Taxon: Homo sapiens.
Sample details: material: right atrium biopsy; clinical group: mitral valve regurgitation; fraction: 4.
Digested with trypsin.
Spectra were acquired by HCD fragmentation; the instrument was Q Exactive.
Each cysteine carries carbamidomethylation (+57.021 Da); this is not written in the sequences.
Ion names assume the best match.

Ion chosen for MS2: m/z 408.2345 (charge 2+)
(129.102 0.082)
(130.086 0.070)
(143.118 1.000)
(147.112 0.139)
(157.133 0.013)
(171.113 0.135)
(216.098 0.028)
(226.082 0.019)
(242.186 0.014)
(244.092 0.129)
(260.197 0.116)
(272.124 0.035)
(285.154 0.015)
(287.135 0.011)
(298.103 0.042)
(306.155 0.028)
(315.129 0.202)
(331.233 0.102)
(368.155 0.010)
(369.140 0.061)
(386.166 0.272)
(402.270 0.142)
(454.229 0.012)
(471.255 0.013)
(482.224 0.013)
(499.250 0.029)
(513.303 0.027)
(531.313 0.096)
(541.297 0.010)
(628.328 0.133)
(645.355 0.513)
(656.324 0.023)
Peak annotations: 143.12 a2; 645.36 y6; 386.17 int. NEAA; 315.13 int. NEA; 402.27 y4; 147.11 y1; 171.11 b2; 628.33 y6-NH3; 244.09 int. NE; 260.20 y2; 331.23 y3; 531.31 y5; 129.10 y1-H2O; 130.09 y1-NH3; 272.12 int. EAA; 216.10 int. NE-CO; 513.30 y5-H2O; 226.08 int. NE-H2O; 285.15 b3; 242.19 y2-H2O
Interpretation: GLNEAAIK
Probability: 99%
PTMs: none | Monoisotopic mass: 814.4549 Da | Mass error: -0.5 ppm | Cleavages seen: 6 of 7